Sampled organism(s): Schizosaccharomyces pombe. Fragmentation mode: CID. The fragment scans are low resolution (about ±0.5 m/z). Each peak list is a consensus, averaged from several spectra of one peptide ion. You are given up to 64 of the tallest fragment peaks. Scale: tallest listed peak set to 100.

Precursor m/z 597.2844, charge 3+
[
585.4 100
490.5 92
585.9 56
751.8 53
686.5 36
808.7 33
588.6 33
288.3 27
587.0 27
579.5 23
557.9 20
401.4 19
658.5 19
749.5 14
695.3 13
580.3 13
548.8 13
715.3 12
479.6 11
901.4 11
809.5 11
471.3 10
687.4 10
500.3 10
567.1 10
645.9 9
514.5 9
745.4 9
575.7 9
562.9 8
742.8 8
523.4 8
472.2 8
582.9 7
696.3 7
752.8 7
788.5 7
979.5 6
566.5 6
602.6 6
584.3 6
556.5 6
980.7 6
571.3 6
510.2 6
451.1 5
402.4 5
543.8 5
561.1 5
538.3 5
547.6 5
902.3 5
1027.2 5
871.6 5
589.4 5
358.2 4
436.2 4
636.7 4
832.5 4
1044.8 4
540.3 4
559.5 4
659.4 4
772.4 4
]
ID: C(+57.02)NPVDEGEGSSASVLIR 0.99
Modified residues: carbamidomethylation on C1
Elemental formula: C72H120N22O29S
Theoretical neutral mass: 1788.8312 Da
Taxon: Schizosaccharomyces pombe
Peaks accounted for:
  288.3 y2
  401.4 y3
  500.3 y4
  658.5 y6
  745.4 y7
  832.5 y8
  538.3 y11(2+)
  471.3 b4
  715.3 b6
  772.4 b7
  901.4 b8
  479.6 b9(2+)
  523.4 b10(2+)
  567.1 b11(2+)
  645.9 b13(2+)
  695.3 b14(2+)
  751.8 b15(2+)
  808.7 b16(2+)
  871.6 y9-H2O
  749.5 y15-H2O(2+)
  514.5 b10-H2O(2+)
  557.9 b11-H2O(2+)
  686.5 b14-H2O(2+)
  402.4 y3 M+1
  659.4 y6 M+1
  902.3 b8 M+1